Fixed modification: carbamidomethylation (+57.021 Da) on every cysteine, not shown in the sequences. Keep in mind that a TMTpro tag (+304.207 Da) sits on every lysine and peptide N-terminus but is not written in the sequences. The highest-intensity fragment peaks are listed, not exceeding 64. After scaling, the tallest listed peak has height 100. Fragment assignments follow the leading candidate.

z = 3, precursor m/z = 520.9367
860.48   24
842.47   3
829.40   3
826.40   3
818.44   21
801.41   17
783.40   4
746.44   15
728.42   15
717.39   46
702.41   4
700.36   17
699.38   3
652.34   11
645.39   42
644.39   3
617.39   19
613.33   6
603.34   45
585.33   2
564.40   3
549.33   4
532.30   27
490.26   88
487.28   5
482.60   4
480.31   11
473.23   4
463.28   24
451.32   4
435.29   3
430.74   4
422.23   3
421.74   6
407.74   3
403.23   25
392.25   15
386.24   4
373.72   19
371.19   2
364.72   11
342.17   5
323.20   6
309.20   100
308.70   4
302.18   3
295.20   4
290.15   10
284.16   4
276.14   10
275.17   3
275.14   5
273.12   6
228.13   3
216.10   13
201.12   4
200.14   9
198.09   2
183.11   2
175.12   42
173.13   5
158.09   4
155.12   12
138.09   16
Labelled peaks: y4 at 490.26; y6 at 717.39; y5 at 603.34; b4-H3PO4 at 645.39; y1 at 175.12; b3-H3PO4 at 532.30; y3 at 403.23; b2 at 463.28; b6-H3PO4 at 860.48; y7 at 818.44; y6-NH3 at 700.36; y7-NH3 at 801.41; b5-H3PO4 at 746.44; b1 at 392.25; internal TN at 216.10; y2 at 290.15; internal NL-CO at 200.14; y2-NH3 at 273.12; internal LS-CO at 173.13; y4-NH3 at 473.23; y1-NH3 at 158.09; internal LS at 201.12; y6-H2O at 699.38; a2 at 435.29; y5(2+) at 302.18; b5-H2O at 826.40; internal NL at 228.13; internal TN-H2O at 198.09; internal LS-H2O at 183.11; y5-H2O at 585.33
Peptide: SAS[Phospho]ITNLSLDR (confidence 99%)
Modifications: phosphorylation on S3; Precursor error: +0.1 ppm; Matched intensity: 62%; Cleavages seen: 9 of 10; Neutral mass: 1559.788 Da

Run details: Organism(s): Homo sapiens. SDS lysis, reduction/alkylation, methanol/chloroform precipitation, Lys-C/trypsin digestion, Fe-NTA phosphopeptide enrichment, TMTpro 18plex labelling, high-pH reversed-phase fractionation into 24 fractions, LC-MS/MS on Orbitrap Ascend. Sample conditions: run type: fraction series; extract: Fe-NTA phosphopeptide enrichment; fraction: 18. Enzyme used for proteolysis: trypsin. Spectra were acquired by HCD fragmentation; the instrument was Orbitrap Ascend.